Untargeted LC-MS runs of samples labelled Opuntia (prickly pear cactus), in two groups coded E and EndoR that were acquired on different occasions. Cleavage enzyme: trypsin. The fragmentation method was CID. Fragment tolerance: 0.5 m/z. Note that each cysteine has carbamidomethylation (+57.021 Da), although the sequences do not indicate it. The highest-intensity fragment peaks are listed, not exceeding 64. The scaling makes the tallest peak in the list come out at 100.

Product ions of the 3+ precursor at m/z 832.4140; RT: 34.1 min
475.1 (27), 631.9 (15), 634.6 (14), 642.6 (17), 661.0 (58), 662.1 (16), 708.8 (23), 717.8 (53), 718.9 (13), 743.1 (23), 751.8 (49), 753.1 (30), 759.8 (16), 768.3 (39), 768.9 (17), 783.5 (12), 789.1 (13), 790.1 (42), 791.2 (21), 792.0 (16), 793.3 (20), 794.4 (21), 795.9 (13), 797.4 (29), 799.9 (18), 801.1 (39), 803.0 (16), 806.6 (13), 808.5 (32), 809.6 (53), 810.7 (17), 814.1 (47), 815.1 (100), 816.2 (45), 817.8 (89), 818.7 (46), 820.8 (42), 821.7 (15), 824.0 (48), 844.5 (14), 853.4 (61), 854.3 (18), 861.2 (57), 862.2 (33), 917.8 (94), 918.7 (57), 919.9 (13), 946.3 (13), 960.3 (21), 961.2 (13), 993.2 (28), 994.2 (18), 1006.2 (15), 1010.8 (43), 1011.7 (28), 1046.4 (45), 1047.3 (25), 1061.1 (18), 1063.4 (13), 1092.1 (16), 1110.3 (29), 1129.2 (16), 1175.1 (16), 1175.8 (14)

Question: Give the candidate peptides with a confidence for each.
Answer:
- KAEAEHEVVPTATATVAEGEAQEK (prob. 99%)

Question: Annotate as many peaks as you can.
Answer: 475.1 [y4] | 631.9 [b12++] | 661.0 [y6] | 662.1 [y6 13C] | 708.8 [b14-H2O++] | 717.8 [b14++] | 751.8 [y15++] | 768.3 [b15++] | 790.1 [y7] | 791.2 [y7 13C] | 801.1 [y16++] | 817.8 [b16++] | 853.4 [b17++] | 861.2 [y8] | 862.2 [y8 13C] | 917.8 [b18++] | 946.3 [b19++] | 960.3 [y9] | 961.2 [y9 13C] | 993.2 [b9] | 994.2 [b9 13C] | 1010.8 [b20++] | 1046.4 [b21++] | 1110.3 [b22++] | 1175.1 [b23++ or y23-H2O++]

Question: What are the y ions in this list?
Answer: y4, y6, y7, y8, y9, y15 and y16.

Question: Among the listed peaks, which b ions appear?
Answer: b9, b12, b14, b15, b16, b17, b18, b19, b20, b21 and b22.

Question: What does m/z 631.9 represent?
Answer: At m/z 631.9: b12++, corresponding to the first 12 residues (KAEAEHEVVPTA), charge 2+.